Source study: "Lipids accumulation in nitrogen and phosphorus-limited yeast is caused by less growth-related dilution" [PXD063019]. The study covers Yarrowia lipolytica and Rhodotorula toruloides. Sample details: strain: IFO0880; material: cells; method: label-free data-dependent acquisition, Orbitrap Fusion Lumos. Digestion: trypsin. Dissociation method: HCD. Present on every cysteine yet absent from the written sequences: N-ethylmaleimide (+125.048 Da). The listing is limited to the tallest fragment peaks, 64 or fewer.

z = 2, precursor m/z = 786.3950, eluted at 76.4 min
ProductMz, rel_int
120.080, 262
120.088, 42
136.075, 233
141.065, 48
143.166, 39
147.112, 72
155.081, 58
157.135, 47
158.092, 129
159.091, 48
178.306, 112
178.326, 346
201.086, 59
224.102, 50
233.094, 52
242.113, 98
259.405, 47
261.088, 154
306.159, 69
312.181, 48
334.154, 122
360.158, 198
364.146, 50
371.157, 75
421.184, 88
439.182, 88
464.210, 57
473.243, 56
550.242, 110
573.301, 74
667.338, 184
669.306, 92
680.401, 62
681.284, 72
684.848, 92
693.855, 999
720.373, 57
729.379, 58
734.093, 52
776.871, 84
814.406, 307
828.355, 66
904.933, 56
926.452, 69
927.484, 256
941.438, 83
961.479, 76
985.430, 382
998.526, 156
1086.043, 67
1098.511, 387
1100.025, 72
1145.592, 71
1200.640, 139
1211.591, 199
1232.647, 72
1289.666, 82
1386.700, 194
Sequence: NAPGSFALFGGSAFTK, very high, 99%
Mods: none
Molecular formula: C73H106N18O21
Calculated monoisotopic mass: 1570.7780 Da
Precursor mass error: -1.6 ppm
Matched intensity: 44%
Explained peaks: y1 (147.112) | y7 (667.338) | y8 (814.406) | y9 (927.484) | y10 (998.526) | y11 (1145.592) | y11^2+ (573.301) | y12 (1232.647) | y13 (1289.666) | y14 (1386.700) | y14^2+ (693.855) | y15^2+ (729.379) | y14-H2O^2+ (684.848) | y15-H2O^2+ (720.373) | a2 (158.092) | internal-PG (155.081) | internal-PGS-H2O (224.102) | internal-PGS (242.113) | immonium F (120.080)